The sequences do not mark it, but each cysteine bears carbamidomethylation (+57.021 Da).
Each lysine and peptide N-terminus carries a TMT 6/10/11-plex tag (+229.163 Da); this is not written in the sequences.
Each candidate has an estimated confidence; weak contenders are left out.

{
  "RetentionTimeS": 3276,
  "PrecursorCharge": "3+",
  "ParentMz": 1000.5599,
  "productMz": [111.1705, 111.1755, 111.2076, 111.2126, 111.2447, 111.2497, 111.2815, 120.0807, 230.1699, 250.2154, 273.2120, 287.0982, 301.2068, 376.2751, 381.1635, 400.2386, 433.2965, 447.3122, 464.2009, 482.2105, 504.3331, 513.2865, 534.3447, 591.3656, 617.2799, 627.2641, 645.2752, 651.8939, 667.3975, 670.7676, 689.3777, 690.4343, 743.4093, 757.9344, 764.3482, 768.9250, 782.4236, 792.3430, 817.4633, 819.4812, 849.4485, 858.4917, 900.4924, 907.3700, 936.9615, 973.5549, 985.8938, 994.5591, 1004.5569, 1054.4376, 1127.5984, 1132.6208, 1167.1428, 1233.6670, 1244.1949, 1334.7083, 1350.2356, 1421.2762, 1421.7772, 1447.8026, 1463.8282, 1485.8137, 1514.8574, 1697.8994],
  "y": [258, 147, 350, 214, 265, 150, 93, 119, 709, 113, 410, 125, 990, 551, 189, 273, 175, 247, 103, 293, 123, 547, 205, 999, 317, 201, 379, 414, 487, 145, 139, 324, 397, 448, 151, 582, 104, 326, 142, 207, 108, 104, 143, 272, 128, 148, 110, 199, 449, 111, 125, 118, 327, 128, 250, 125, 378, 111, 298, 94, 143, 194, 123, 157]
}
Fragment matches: no assignments
Sequence: no peptide assigned
Precursor neutral mass: 2998.658 Da

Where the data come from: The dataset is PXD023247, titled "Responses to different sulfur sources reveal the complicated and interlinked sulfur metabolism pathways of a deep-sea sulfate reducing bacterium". Species sampled: Oceanidesulfovibrio marinus. Experimental condition: run type: fraction series; strain: CS1; material: cells. The protein sample was treated with trypsin for digestion. Acquired on Q Exactive Plus with HCD.